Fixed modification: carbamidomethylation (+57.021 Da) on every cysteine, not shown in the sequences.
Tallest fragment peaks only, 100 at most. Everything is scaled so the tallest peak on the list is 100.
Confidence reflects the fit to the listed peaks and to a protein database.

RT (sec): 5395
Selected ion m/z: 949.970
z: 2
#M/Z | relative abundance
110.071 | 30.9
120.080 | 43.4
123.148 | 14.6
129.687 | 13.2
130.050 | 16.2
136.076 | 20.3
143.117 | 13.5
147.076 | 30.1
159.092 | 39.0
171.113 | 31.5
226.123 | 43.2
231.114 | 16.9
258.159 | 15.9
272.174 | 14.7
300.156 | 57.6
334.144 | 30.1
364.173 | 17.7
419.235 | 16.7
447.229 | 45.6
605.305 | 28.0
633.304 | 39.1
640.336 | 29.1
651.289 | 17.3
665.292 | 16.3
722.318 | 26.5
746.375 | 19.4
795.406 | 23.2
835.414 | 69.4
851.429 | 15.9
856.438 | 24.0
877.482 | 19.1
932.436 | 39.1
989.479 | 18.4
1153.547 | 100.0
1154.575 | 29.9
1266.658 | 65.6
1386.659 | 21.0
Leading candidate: LGEFWLGNDNIHALTAQ
Reliability: fairly high, 90%
Lower-ranked matches: none in contention
PTMs: none
Share of listed intensity explained: 53%
Cleavages seen: 7 of 16
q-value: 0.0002
Neutral mass: 1897.925 Da
Peptide ends: one end was not made by the enzyme
Assignments:
- y11, 1153.55
- y12, 1266.66
- b3, 300.16
- b4, 447.23
- Imm-F, 120.08
- b5, 633.30
- Imm-W, 159.09
- b2, 171.11
- Imm-H, 110.07
- y1, 147.08
- y6, 640.34
- a5, 605.31
- b6, 746.38
- y1-NH3, 130.05
- a2, 143.12

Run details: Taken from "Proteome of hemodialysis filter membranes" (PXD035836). Biological source: Homo sapiens. Conditions of this sample: material: hemodialysis membrane eluate; clinical group: end stage renal disease; treatment: hemodialysis; extract: chaotropic buffer elution; time: day 9; method: Orbitrap Exploris 480 with FAIMS. Digested with trypsin. Ion dissociation was performed by HCD.